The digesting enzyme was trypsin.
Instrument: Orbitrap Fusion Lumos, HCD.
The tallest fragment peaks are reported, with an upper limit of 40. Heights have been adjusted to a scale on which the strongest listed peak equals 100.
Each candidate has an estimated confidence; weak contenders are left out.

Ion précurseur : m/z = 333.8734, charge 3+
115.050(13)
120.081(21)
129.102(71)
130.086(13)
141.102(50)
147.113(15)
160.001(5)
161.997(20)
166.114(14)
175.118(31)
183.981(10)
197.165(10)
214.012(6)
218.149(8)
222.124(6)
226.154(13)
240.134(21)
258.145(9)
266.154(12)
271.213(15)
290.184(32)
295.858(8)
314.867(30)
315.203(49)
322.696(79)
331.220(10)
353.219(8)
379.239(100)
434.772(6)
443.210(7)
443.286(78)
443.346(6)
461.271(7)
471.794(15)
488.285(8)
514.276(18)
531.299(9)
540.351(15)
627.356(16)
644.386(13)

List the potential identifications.
K(+114.04)ILAERR [confident]

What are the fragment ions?
y2++: 166.114
y1: 175.118
y3-NH3++: 222.124
b3-H2O++: 226.154
y4++: 266.154
y5++: 322.696
y2: 331.220
y6++: 379.239
y4-NH3: 514.276
y4: 531.299
b4: 540.351
y5-NH3: 627.356
y5: 644.386